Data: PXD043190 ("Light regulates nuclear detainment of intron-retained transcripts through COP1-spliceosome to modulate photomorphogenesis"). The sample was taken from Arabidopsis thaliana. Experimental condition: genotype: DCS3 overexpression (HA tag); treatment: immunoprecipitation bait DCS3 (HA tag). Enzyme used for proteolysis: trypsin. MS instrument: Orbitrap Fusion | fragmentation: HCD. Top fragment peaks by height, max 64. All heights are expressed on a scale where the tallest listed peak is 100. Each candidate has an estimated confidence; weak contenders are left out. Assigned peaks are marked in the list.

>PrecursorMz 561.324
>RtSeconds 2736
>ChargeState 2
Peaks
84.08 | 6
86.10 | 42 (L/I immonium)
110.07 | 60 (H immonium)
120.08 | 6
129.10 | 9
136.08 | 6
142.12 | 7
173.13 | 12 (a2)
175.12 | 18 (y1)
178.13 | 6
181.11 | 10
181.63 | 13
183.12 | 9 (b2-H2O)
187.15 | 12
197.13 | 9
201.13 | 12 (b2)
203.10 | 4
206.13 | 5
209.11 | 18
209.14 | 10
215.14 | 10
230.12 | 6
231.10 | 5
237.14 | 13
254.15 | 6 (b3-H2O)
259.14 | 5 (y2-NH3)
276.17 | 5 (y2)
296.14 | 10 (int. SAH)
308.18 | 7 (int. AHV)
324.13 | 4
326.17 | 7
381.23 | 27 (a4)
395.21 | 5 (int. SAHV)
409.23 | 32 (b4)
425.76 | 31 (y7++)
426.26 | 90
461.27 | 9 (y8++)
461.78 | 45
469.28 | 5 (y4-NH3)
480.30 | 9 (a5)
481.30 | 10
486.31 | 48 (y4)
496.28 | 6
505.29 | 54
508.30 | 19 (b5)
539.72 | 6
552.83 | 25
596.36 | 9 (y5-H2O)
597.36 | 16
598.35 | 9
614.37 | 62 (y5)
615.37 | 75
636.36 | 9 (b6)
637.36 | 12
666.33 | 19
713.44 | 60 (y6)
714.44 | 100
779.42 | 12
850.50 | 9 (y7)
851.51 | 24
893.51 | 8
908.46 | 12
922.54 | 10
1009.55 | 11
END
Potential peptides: {"LSAHVQPITR": 0.99}
PTMs: none; Elemental formula: C49H84N16O14; Matched intensity: 42%; Bond coverage: 7 of 9; Observed mass: 1120.633 Da